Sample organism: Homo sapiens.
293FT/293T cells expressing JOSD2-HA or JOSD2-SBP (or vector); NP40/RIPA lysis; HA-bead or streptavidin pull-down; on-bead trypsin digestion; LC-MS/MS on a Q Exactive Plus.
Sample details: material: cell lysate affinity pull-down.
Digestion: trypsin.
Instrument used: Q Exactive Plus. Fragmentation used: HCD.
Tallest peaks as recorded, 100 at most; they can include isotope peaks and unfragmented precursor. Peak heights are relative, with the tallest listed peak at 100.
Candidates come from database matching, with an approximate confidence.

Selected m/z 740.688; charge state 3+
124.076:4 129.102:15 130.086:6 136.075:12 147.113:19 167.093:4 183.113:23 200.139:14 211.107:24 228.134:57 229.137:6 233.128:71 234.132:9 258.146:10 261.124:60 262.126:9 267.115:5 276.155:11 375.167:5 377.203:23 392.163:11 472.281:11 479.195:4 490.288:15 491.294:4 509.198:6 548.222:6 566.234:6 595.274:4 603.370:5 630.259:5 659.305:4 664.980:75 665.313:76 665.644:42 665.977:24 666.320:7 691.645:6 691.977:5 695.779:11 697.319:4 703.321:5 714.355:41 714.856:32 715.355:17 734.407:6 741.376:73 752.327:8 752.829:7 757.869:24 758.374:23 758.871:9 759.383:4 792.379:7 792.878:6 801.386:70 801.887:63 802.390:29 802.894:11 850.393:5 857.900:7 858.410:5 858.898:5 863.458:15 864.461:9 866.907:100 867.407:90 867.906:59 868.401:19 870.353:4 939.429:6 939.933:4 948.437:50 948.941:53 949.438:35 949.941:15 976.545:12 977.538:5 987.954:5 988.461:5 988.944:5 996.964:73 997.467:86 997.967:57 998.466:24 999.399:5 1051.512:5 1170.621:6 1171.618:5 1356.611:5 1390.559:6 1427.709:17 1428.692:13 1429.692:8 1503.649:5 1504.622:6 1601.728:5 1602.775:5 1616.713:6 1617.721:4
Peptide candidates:
- INPYMSSPC[+57.0215]H[+57.0215]IEMILTEK [90%]
Species: Homo sapiens | Measured neutral mass: 2219.042 Da | Residues the ladder does not order: I1-N2, P8-C9
Assigned peaks: 129.102 -> y1-H2O, 130.086 -> y1-NH3, 136.075 -> imm(Y), 147.113 -> y1, 200.139 -> a2, 211.107 -> b2-NH3, 228.134 -> b2, 229.137 -> b2 isotope, 233.128 -> internal-PY-CO, 234.132 -> internal-PY-CO isotope, 258.146 -> y2-H2O, 261.124 -> internal-PY, 262.126 -> internal-PY isotope, 276.155 -> y2, 375.167 -> internal-NPY, 377.203 -> y3, 392.163 -> internal-PYM, 472.281 -> y4-H2O, 479.195 -> internal-PYMS, 490.288 -> y4, 491.294 -> y4 isotope, 603.370 -> y5, 664.980 -> y16+++, 665.313 -> y16+++ isotope, 665.644 -> y16+++ 2nd isotope, 665.977 -> y16+++ 3rd isotope, 714.355 -> y11++, 714.856 -> y11++ isotope, 715.355 -> y11++ 2nd isotope, 734.407 -> y6, 757.869 -> y12++, 758.374 -> y12++ isotope, 758.871 -> y12++ 2nd isotope, 792.379 -> y13-H2O++, 792.878 -> y13-H2O++ isotope, 801.386 -> y13++, 801.887 -> y13++ isotope, 802.390 -> y13++ 2nd isotope, 802.894 -> y13++ 3rd isotope, 857.900 -> y14-H2O++, 863.458 -> y7, 864.461 -> y7 isotope, 866.907 -> y14++, 867.407 -> y14++ isotope, 867.906 -> y14++ 2nd isotope, 868.401 -> y14++ 3rd isotope, 939.429 -> y15-H2O++, 939.933 -> y15-H2O++ isotope, 948.437 -> y15++, 948.941 -> y15++ isotope, 949.438 -> y15++ 2nd isotope, 949.941 -> y15++ 3rd isotope, 976.545 -> y8, 987.954 -> y16-H2O++, 988.461 -> y16-H2O++ isotope, 996.964 -> y16++, 997.467 -> y16++ isotope, 997.967 -> y16++ 2nd isotope, 998.466 -> y16++ 3rd isotope, 1170.621 -> y9, 1171.618 -> y9 isotope, 1427.709 -> y11